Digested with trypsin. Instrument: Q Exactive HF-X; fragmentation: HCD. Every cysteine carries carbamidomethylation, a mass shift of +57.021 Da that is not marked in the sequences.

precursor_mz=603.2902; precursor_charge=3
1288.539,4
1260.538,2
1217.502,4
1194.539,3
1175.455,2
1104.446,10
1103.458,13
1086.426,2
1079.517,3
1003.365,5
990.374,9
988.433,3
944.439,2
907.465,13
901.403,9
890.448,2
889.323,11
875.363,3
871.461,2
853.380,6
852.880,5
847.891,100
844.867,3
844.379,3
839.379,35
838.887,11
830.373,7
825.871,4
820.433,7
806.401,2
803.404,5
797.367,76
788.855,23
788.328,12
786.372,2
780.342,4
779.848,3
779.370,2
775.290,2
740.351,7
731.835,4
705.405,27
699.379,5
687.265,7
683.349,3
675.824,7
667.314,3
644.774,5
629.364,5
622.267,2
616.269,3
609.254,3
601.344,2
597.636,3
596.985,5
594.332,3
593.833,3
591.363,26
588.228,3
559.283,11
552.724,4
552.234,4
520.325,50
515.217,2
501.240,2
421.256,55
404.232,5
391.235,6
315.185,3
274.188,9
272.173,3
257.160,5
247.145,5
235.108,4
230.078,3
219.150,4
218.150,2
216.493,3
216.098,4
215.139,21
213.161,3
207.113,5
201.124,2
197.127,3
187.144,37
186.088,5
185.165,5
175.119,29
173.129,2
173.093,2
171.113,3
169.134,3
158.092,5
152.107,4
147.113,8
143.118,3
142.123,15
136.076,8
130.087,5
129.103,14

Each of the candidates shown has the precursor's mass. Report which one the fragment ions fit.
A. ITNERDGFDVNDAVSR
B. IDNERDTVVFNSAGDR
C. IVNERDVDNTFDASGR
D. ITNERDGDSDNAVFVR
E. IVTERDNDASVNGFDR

D, i.e. ITNERDGDSDNAVFVR.

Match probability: 99%
Identified fragments: 143.12 int AV-28, 158.09 y1-17, 171.11 int AV, 175.12 y1, 186.09 int NA, 187.14 a2, 197.13 b2-18, 215.14 b2, 216.10 int TN, 219.15 int VF-28, 230.08 int DN, 247.15 int VF, 257.16 y2-17, 274.19 y2, 404.23 y3-17, 421.26 y3, 501.24 int TNER, 520.33 y4, 552.23 b10^2+, 591.36 y5, 609.25 b11^2+, 644.77 b12^2+, 667.31 y12-17^2+, 675.82 y12^2+, 705.41 y6, 731.84 y13-17^2+, 740.35 y13^2+, 786.37 b7, 788.86 y14-17^2+, 797.37 y14^2+, 803.40 y7-17, 820.43 y7, 838.89 y15-18^2+, 839.38 y15-17^2+, 847.89 y15^2+, 901.40 b8, 907.47 y8, 988.43 b9, 1079.52 y10, 1086.43 b10-17, 1103.46 b10, 1194.54 y11, 1217.50 b11, 1260.54 a12, 1288.54 b12